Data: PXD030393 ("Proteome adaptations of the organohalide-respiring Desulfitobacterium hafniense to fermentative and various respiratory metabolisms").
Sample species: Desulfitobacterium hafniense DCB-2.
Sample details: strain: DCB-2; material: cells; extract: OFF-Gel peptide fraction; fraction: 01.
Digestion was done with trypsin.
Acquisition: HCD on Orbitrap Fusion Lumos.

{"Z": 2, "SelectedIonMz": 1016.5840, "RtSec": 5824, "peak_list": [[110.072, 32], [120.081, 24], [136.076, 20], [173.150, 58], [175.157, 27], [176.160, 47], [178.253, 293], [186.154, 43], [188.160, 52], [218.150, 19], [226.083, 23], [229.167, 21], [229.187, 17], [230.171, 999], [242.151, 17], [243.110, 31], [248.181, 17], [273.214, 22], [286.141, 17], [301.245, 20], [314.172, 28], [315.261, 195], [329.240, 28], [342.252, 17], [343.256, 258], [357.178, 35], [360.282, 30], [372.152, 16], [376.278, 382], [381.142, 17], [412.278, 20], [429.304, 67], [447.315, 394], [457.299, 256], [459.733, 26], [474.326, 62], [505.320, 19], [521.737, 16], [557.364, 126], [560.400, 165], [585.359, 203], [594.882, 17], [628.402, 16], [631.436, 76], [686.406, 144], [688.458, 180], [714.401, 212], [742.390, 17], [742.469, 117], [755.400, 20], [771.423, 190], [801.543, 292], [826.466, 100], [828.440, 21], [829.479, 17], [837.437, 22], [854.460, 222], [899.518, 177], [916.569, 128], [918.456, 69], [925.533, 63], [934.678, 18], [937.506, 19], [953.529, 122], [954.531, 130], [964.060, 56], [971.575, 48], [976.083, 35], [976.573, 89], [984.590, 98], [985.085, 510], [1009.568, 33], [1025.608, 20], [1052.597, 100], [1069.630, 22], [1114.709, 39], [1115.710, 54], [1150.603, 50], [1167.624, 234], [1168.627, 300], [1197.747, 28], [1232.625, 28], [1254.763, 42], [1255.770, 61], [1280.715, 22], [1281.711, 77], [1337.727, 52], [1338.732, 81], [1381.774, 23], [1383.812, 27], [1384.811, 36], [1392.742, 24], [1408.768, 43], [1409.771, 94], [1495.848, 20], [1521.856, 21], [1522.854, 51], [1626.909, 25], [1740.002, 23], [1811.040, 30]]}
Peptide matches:
1. (tmt)-LNQEGM(ox)VVDLGAIAK(tmt) - firm, 99%
Mods: a TMT 6/10/11-plex tag on the N-terminus, oxidation on M6 and a TMT 6/10/11-plex tag on K15; Mass error: +4.6 ppm; Bonds covered: 13 of 14; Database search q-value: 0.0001; Protein: FAD:protein FMN transferase (Dhaf_1504, B8FP31); Residues the ladder does not order: none
Fragment ions:
mz,ion
230.171,cleaved tag
447.315,y2
376.278,y1
1168.627,b9-CH4SO isotope
801.543,y6
343.256,b1
457.299,b2
1167.624,b9-CH4SO
854.460,b6-CH4SO
714.401,b4
585.359,b3
315.261,a1
771.423,b5
688.458,y5
560.400,y3
686.406,a4
954.531,b7-CH4SO isotope
916.569,y7
557.364,a3
953.529,b7-CH4SO
1052.597,b8-CH4SO
984.590,prec-CH4SO++
1338.732,b11-CH4SO isotope
631.436,y4
918.456,b6
429.304,a2
1255.770,y11-CH4SO isotope
1115.710,y9 isotope
1337.727,b11-CH4SO
1408.768,b12-CH4SO
1254.763,y11-CH4SO
1114.709,y9
1384.811,y12-CH4SO isotope
357.178,int DLGA
314.172,int VVD
1197.747,y10-CH4SO
1383.812,y12-CH4SO
1280.715,b10-CH4SO
1521.856,b13-CH4SO
286.141,int DLG
242.151,int LGA
372.152,int NQE